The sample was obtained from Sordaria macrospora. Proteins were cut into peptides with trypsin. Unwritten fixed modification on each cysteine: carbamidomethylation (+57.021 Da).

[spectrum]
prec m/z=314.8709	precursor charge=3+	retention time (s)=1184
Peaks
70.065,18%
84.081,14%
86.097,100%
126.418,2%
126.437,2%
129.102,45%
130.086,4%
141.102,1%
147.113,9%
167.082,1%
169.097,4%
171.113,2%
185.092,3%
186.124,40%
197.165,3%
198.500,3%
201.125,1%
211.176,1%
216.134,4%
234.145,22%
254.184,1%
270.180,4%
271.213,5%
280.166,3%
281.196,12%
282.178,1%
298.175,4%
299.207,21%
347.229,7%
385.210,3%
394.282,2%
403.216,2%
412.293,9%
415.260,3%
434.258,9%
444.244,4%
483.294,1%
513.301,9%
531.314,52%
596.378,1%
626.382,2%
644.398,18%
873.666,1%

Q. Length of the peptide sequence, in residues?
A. 9 residues.

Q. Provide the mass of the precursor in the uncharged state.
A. 941.591 Da [(m/z − 1.00728) × 3].

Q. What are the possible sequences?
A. LGKIPSISK - 0.99

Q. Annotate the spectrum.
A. 70.065 P immonium | 84.081 K-NH3 immonium | 86.097 L/I immonium | 129.102 y1-H2O | 130.086 y1-NH3 | 141.102 b3-H2O^2+ | 147.113 y1 | 167.082 internal PS-H2O | 171.113 b2 | 185.092 internal PS | 186.124 internal GK | 201.125 internal SI | 216.134 y2-H2O | 234.145 y2 | 271.213 a3 | 280.166 internal IPS-H2O | 281.196 b3-H2O | 282.178 b3-NH3 | 298.175 internal IPS | 299.207 b3 | 347.229 y3 | 385.210 internal PSIS | 394.282 b4-H2O | 412.293 b4 | 415.260 y8^2+ | 434.258 y4 | 513.301 y5-H2O | 531.314 y5 | 596.378 b6 | 626.382 y6-H2O | 644.398 y6

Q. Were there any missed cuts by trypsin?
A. 1 missed, following K3.

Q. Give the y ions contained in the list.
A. y1, y2, y3, y4, y5, y6 and y8.

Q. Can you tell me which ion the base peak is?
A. m/z 86.097 = L/I immonium; the immonium ion of leucine or isoleucine.